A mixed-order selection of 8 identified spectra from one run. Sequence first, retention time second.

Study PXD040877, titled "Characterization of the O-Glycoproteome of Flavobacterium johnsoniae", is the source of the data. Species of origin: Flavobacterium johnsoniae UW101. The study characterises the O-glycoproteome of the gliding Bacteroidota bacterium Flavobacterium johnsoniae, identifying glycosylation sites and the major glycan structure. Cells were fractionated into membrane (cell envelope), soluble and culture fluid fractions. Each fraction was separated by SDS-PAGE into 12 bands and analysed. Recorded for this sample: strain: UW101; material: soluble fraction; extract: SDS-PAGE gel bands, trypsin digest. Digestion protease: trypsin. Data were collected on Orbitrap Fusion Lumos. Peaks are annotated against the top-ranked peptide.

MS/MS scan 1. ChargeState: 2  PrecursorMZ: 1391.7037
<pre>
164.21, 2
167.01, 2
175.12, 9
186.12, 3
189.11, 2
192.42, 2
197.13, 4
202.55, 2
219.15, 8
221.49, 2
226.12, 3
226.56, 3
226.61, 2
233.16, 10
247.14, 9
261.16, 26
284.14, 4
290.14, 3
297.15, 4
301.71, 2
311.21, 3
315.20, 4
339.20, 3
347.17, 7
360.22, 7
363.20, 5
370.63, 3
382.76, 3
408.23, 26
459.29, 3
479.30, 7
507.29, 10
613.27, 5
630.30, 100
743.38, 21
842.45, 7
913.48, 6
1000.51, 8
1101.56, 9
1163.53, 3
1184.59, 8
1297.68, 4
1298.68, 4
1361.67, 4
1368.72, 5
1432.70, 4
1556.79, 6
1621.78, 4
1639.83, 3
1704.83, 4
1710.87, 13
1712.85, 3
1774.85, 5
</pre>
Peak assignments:
175.12 → y1 +R
290.14 → y2 +D
347.17 → y3 +G
630.30 → y5 +PW
743.38 → y6 +I
842.45 → y7 +V
913.48 → y8 +A
1000.51 → y9 +S
1101.56 → y10 +T
1361.67 → y12 +LM[Oxidation]
1432.70 → y13 +A
261.16 → b2 +FL
408.23 → b3 +F
507.29 → b4 +V
613.27 → y5-NH3
1184.59 → y11-CH4SO
1297.68 → y12-CH4SO
1368.72 → y13-CH4SO
1556.79 → y15-CH4SO
233.16 → a2
479.30 → a4
219.15 → internal-FV-CO
226.12 → internal-GPA
247.14 → internal-FV
284.14 → internal-PW
339.20 → internal-GPAI
360.22 → internal-LFV
459.29 → internal-LFVV
1298.68 → y12-CH4SO 13C
What it could be:
#1 FLFVVGPAIAM[Oxidation]STALM[Oxidation]TSAVIPWGDR (confidence 0.99)
Eluted at 50.5 min

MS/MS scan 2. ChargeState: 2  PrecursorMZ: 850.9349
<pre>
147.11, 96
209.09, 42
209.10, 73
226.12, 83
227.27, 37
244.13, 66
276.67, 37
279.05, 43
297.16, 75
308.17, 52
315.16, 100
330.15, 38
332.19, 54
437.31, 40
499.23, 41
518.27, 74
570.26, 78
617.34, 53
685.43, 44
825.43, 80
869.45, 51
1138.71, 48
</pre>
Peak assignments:
147.11 → y1 +K
332.19 → y3 +NA
518.27 → y4 +W
617.34 → y5 +V
825.43 → y7 +HA
244.13 → b2 +DK
315.16 → b3 +A
226.12 → b2-H2O
297.16 → b3-H2O
209.10 → internal-HA
308.17 → internal-VHA
499.23 → internal-DFVH
What it could be:
#1 DKASIDFVHAVWNAK (confidence 0.99)
Eluted at 34.0 min

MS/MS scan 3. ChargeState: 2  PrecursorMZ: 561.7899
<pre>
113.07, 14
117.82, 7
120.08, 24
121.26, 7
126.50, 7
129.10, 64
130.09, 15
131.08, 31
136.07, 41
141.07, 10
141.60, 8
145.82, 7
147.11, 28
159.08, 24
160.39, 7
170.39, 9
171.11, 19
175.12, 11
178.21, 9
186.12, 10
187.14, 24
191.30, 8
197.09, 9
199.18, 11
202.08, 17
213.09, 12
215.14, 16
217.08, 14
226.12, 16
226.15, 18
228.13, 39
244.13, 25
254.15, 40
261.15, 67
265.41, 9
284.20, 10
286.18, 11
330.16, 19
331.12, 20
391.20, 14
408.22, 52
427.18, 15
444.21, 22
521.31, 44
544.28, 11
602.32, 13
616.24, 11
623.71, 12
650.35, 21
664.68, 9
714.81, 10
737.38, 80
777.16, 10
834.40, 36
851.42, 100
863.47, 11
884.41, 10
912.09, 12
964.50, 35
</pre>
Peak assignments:
147.11 → y1 +K
261.15 → y2 +N
408.22 → y3 +F
521.31 → y4 +L
650.35 → y5 +E
737.38 → y6 +S
851.42 → y7 +N
964.50 → y8 +L
159.08 → b2 +GT
129.10 → y1-H2O
130.09 → y1-NH3
244.13 → y2-NH3
391.20 → y3-NH3
834.40 → y7-NH3
141.07 → b2-H2O
254.15 → b3-H2O
131.08 → a2
187.14 → internal-TL-CO
202.08 → internal-NS
215.14 → internal-TL
217.08 → internal-SE
228.13 → internal-LN
330.16 → internal-SEL
331.12 → internal-NSE
444.21 → internal-LNSE
120.08 → imm F
What it could be:
#1 GTLNSELFNK (confidence 0.99)
Eluted at 29.6 min

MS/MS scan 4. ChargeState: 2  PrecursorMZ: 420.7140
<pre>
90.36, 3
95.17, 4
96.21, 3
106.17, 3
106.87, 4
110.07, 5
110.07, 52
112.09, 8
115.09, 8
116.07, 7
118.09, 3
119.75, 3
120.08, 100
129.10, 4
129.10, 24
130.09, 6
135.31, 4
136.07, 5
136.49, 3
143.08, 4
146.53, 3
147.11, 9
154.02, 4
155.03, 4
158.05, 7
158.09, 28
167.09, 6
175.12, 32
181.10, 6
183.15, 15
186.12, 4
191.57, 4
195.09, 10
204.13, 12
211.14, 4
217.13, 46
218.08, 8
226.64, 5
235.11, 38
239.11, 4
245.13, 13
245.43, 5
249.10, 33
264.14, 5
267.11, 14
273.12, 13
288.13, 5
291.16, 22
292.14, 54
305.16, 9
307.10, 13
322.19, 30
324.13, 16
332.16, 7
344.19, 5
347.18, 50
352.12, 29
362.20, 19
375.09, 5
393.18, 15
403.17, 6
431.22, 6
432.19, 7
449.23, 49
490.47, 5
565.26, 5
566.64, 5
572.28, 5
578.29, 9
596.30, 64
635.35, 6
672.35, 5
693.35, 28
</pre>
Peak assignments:
147.11 → y1 +K
204.13 → y2 +G
291.16 → y3 +S
362.20 → y4 +A
449.23 → y5 +S
596.30 → y6 +F
693.35 → y7 +P
347.18 → y7++
245.13 → b2 +FP
129.10 → y1-H2O
130.09 → y1-NH3
186.12 → y2-H2O
344.19 → y4-H2O
431.22 → y5-H2O
578.29 → y6-H2O
217.13 → a2
235.11 → internal-FS
332.16 → internal-PFS
120.08 → imm F
What it could be:
#1 FPFSASGK (confidence 0.99)
Eluted at 27.9 min

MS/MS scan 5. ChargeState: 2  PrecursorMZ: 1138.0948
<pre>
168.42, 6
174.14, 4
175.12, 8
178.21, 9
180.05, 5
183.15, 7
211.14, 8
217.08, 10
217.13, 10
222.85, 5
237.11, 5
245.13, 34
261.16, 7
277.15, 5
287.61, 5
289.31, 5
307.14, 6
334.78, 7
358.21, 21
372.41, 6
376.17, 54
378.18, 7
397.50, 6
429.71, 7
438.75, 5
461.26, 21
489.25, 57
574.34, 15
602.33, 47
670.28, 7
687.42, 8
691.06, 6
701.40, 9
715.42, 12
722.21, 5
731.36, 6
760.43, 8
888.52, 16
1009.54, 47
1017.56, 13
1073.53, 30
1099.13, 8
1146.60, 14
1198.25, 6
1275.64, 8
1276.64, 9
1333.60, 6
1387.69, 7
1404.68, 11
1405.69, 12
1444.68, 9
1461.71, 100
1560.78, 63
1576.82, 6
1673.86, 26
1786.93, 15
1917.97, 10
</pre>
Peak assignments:
175.12 → y1 +R
760.43 → y7
888.52 → y8 +K
1017.56 → y9 +E
1146.60 → y10 +E
1275.64 → y11 +E
1404.68 → y12 +E
1461.71 → y13 +G
731.36 → y13++
1560.78 → y14 +V
1673.86 → y15 +I
1786.93 → y16 +L
1917.97 → y17 +M
211.14 → b2 +IP
358.21 → b3 +F
489.25 → b4 +M
602.33 → b5 +L
715.42 → b6 +I
1444.68 → y13-NH3
183.15 → a2
461.26 → a4
574.34 → a5
687.42 → a6
217.13 → internal-PF-CO
245.13 → internal-PF
376.17 → internal-PFM
701.40 → internal-PFMLIV
1276.64 → y11 13C
1405.69 → y12 13C
What it could be:
#1 IPFMLIVGEEEEKNGTISIR (confidence 0.99)
Eluted at 40.0 min

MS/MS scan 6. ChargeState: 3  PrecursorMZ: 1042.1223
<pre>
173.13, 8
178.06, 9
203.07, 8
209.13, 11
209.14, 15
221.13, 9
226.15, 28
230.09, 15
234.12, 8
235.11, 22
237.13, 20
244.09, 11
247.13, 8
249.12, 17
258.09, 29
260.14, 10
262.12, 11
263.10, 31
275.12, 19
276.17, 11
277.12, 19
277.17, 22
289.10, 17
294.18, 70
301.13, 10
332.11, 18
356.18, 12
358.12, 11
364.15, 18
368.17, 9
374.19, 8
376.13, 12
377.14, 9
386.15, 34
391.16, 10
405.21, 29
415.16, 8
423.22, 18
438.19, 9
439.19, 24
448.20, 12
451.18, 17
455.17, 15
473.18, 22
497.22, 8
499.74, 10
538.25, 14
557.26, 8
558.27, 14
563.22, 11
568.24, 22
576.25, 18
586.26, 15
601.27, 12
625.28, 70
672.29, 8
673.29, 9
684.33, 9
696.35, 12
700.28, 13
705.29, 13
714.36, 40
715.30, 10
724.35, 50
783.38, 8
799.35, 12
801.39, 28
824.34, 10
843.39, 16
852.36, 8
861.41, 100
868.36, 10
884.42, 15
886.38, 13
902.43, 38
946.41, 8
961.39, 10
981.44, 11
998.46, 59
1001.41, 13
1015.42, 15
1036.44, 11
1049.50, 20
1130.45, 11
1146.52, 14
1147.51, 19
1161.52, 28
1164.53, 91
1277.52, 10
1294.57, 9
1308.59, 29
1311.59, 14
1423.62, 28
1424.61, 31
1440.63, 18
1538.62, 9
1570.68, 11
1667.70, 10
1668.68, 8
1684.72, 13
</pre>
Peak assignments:
294.18 → y2 +FK
423.22 → y3 +E
538.25 → y4 +D
625.28 → y5 +S
724.35 → y6 +V
861.41 → y7 +H
998.46 → y8 +H
499.74 → y8++
1161.52 → y9 +Y
1308.59 → y10 +F
1423.62 → y11 +D
1570.68 → y12 +F
1684.72 → y13 +N
226.15 → b2 +KP
601.27 → b5 +C[Carbamidomethyl]QS
714.36 → b6 +L
801.39 → b7 +S
902.43 → b8 +T
1049.50 → b9 +F
1164.53 → b10 +D
1311.59 → b11 +F
1440.63 → b12 +E
276.17 → y2-H2O
405.21 → y3-H2O
843.39 → y7-H2O
981.44 → y8-NH3
1667.70 → y13-NH3
209.13 → b2-NH3
368.17 → b3-H2O
497.22 → b4-NH3
696.35 → b6-H2O
783.38 → b7-H2O
884.42 → b8-H2O
1146.52 → b10-H2O
1147.51 → b10-NH3
1294.57 → b11-NH3
1036.44 → precursor-NH3+++
203.07 → internal-SD
209.14 → internal-HV-CO
221.13 → internal-TF-CO
230.09 → internal-PC[Carbamidomethyl]-CO
234.12 → internal-NF-CO
235.11 → internal-FD-CO
237.13 → internal-HV
244.09 → internal-EN
247.13 → internal-HH-CO
249.12 → internal-TF
258.09 → internal-PC[Carbamidomethyl]
262.12 → internal-NF
263.10 → internal-FD
275.12 → internal-HH
277.12 → internal-FE
289.10 → internal-C[Carbamidomethyl]Q
301.13 → internal-YH
332.11 → internal-SDE
358.12 → internal-C[Carbamidomethyl]QS-H2O
364.15 → internal-TFD
374.19 → internal-HHV
376.13 → internal-C[Carbamidomethyl]QS
377.14 → internal-NFD
386.15 → internal-PC[Carbamidomethyl]Q
391.16 → internal-FEN
438.19 → internal-YHH
439.19 → internal-HVSD
448.20 → internal-FYH
451.18 → internal-STFD
473.18 → internal-PC[Carbamidomethyl]QS
563.22 → internal-DFYH
586.26 → internal-PC[Carbamidomethyl]QSL
673.29 → internal-PC[Carbamidomethyl]QSLS
1424.61 → y11 13C
What it could be:
#1 KPC[Carbamidomethyl]QSLSTFDFENFDFYHHVSDEFK (confidence 0.99)
Eluted at 38.0 min

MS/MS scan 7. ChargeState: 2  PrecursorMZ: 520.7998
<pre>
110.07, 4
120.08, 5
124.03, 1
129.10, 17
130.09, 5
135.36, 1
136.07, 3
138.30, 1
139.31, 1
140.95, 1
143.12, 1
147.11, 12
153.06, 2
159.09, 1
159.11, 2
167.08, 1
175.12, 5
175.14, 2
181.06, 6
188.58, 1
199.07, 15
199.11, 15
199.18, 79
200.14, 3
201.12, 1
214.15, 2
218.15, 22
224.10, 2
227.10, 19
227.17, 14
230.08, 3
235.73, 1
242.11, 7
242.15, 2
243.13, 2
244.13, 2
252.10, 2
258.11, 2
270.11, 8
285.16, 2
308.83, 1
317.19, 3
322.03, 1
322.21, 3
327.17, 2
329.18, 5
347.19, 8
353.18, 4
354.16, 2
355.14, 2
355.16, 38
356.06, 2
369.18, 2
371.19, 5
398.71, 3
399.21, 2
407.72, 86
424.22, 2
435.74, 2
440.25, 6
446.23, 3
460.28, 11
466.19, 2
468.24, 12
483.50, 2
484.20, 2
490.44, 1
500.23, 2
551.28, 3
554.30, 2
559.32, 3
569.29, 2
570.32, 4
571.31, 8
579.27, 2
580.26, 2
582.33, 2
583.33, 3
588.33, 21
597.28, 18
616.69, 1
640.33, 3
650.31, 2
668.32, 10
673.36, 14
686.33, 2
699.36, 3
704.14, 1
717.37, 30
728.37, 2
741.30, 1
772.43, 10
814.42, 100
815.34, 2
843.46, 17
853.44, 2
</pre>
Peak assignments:
147.11 → y1 +K
218.15 → y2 +A
347.19 → y3 +E
460.28 → y4 +I
588.33 → y5 +Q
717.37 → y6 +E
814.42 → y7 +P
407.72 → y7++
227.17 → b2 +LI
129.10 → y1-H2O
130.09 → y1-NH3
200.14 → y2-H2O
201.12 → y2-NH3
329.18 → y3-H2O
570.32 → y5-H2O
571.31 → y5-NH3
699.36 → y6-H2O
398.71 → y7-H2O++
399.21 → y7-NH3++
199.18 → a2
199.11 → internal-PE-CO
214.15 → internal-QI-CO
227.10 → internal-PE
242.15 → internal-QI
243.13 → internal-IE
258.11 → internal-EQ
353.18 → internal-EQI-H2O
355.16 → internal-PEQ
371.19 → internal-EQI
468.24 → internal-IPEQ
500.23 → internal-EQIE
597.28 → internal-PEQIE
668.32 → internal-PEQIEA
What it could be:
#1 LIPEQIEAK (confidence 0.99)
Eluted at 27.8 min

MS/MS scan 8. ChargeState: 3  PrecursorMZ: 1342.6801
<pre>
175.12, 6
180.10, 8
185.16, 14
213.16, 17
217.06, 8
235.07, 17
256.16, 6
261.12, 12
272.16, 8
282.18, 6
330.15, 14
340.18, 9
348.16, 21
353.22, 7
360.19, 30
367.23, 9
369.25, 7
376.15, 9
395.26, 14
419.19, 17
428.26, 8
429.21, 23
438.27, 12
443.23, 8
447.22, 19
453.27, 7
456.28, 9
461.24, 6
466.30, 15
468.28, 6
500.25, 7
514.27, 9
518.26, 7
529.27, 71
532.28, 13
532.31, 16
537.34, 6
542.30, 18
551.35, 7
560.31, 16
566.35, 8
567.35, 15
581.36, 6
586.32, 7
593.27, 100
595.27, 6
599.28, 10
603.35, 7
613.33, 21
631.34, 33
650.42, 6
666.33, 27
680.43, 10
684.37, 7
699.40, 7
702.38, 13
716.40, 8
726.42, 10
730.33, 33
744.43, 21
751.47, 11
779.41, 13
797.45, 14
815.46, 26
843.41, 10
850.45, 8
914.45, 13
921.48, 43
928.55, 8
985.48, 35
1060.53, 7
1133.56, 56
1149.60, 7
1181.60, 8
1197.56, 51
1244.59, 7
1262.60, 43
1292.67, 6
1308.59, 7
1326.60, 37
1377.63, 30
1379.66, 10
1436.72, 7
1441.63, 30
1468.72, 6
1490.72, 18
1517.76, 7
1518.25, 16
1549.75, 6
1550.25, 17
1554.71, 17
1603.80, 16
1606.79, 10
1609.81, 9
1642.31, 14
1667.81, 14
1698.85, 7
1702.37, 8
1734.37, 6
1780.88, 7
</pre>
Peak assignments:
175.12 → y1 +R
593.27 → y5
730.33 → y6 +H
843.41 → y7 +L
914.45 → y8 +A
985.48 → y9 +A
1197.56 → y11 +PD
599.28 → y11++
1326.60 → y12 +E
1441.63 → y13 +D
1554.71 → y14 +I
1780.88 → y16 +LL
1060.53 → y19++ +PEL
1181.60 → y21++ +NK
1549.75 → y28++
213.16 → b2 +VL
360.19 → b3 +M[Oxidation]
447.22 → b4 +S
560.31 → b5 +L
631.34 → b6 +A
744.43 → b7 +L
815.46 → b8 +A
928.55 → b9 +I
529.27 → y5-CH4SO
666.33 → y6-CH4SO
779.41 → y7-CH4SO
850.45 → y8-CH4SO
921.48 → y9-CH4SO
1133.56 → y11-CH4SO
1262.60 → y12-CH4SO
1308.59 → y12-H2O
1377.63 → y13-CH4SO
1490.72 → y14-CH4SO
1603.80 → y15-CH4SO
1149.60 → y21-CH4SO++
429.21 → b4-H2O
542.30 → b5-H2O
567.35 → b6-CH4SO
613.33 → b6-H2O
680.43 → b7-CH4SO
726.42 → b7-H2O
751.47 → b8-CH4SO
797.45 → b8-H2O
185.16 → a2
532.31 → a5
603.35 → a6
217.06 → internal-M[Oxidation]S-H2O
235.07 → internal-M[Oxidation]S
256.16 → internal-ALA
261.12 → internal-LM[Oxidation]
272.16 → internal-SLA
330.15 → internal-LM[Oxidation]S-H2O
340.18 → internal-PEL
348.16 → internal-LM[Oxidation]S
369.25 → internal-LALA
419.19 → internal-M[Oxidation]SLA
453.27 → internal-PELL
461.24 → internal-LM[Oxidation]SL
468.28 → internal-KPEL
566.35 → internal-PELLL
1550.25 → y28++ 13C
What it could be:
#1 VLM[Oxidation]SLALAIYNSSGIDNKPELLLIDEPDAALHPSM[Oxidation]SR (confidence 0.99)
Eluted at 43.3 min